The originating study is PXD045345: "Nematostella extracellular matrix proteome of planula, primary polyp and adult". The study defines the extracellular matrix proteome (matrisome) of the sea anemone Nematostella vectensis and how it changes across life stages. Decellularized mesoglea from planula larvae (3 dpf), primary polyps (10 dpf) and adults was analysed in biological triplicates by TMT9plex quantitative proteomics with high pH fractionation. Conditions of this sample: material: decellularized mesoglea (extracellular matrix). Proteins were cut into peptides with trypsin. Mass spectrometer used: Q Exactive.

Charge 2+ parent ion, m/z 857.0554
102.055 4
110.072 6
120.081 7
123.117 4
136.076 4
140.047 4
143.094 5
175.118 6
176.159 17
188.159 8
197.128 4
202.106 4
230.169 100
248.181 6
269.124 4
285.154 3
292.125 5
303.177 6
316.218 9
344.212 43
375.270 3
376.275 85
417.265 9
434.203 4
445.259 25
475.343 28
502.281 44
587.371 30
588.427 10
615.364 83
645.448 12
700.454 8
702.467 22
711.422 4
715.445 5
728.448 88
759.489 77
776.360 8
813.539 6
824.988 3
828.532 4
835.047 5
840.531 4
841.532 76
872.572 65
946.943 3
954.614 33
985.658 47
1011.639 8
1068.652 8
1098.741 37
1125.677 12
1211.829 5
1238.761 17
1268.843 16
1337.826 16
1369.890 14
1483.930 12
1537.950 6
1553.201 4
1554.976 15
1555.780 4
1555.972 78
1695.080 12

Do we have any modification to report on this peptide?
Yes, it bears a TMT 6/10/11-plex tag on the N-terminus and a TMT 6/10/11-plex tag on K13.

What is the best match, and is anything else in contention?
[+229.1629]-NTGIIILGGGLVK[+229.1629]
Probability: 99%
Alternative assignments: none in contention

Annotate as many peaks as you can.
tag ion = 230.169, int LGGG = 285.154, a1 = 316.218, b1 = 344.212, y1 = 376.275, a2 = 417.265, b2 = 445.259, y2 = 475.343, b3 = 502.281, a4 = 587.371, y3 = 588.427, b4 = 615.364, y4 = 645.448, a5 = 700.454, y5 = 702.467, b5-NH3 = 711.422, b5 = 728.448, y6 = 759.489, a6 = 813.539, b6 = 841.532, y7 = 872.572, b7 = 954.614, y8 = 985.658, b8 = 1011.639, b9 = 1068.652, y9 = 1098.741, b10 = 1125.677, y10 = 1211.829, b11 = 1238.761, y11 = 1268.843, b12 = 1337.826, y12 = 1369.890

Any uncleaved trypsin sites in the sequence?
There are none.